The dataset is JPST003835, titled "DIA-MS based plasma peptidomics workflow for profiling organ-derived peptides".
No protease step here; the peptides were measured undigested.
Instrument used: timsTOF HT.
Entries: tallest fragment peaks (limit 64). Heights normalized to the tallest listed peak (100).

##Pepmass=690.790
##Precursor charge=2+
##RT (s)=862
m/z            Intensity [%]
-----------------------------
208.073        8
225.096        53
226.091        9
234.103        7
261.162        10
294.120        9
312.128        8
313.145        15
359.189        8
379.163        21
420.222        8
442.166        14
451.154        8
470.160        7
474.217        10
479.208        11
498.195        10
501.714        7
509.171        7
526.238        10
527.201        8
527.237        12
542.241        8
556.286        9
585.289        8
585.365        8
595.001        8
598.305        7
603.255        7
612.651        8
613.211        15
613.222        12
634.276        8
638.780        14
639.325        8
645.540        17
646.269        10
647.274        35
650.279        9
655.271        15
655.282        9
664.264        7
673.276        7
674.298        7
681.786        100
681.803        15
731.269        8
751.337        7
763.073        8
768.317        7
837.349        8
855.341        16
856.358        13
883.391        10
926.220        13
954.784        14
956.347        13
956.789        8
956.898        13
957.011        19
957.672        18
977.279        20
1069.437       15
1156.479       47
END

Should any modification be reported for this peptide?
No, none to report.

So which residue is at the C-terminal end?
K, that is, lysine.

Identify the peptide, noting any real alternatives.
1. SHSGEDIEFECK - secure

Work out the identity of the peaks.
379.163 -> y3, 526.238 -> y4, 655.271 -> y5, 883.391 -> y7, 1069.437 -> y9, 1156.479 -> y10, 647.274 -> y11++, 225.096 -> b2, 312.128 -> b3, 498.195 -> b5, 613.222 -> b6, 855.341 -> b8, 501.714 -> b9++, 751.337 -> y6-NH3, 294.120 -> b3-H2O, 837.349 -> b8-H2O, 681.786 -> precursor-H2O++, 509.171 -> int(EFEC)

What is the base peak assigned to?
That peak, m/z 681.786, is precursor-H2O++: the whole peptide after loss of water.

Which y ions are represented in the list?
y3, y4, y5, y7, y9, y10 and y11.

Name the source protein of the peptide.
Complement factor H-related protein C (Cfhr4, Q0KHD3), residues 841 to 852.

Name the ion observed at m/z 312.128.
It is b3 at m/z 312.128: the first 3 residues (SHS), charge 1+.